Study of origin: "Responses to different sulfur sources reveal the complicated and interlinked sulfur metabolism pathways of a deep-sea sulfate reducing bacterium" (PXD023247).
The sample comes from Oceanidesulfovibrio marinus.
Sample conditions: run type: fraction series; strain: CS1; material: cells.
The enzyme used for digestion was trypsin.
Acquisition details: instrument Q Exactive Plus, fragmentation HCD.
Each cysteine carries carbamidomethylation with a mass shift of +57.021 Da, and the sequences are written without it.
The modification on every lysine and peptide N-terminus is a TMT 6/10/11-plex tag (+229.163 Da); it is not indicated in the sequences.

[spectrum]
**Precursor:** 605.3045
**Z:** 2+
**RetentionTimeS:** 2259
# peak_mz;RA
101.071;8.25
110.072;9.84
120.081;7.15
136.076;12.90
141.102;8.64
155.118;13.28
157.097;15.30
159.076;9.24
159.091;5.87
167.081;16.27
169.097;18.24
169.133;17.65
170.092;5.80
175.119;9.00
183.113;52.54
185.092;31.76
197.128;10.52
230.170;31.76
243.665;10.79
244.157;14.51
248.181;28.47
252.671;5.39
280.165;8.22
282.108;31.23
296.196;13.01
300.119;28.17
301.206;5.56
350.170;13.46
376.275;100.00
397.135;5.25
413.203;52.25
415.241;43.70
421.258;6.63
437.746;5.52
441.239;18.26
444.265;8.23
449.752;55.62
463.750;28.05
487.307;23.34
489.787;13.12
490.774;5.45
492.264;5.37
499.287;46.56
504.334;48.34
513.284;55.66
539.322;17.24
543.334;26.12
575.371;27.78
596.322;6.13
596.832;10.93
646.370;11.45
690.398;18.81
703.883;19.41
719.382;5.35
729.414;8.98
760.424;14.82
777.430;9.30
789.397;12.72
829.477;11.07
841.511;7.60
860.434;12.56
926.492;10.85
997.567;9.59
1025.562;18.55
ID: APDFEAPAY (confidence 35%) / anything else (confidence 65%)
Observed mass: 1208.594 Da
Ions assigned: 350.170 (y3) | 301.206 (b1) | 513.284 (b3) | 789.397 (b5) | 860.434 (b6) | 120.081 (imm F) | 136.076 (imm Y) | 230.170 (intact tag)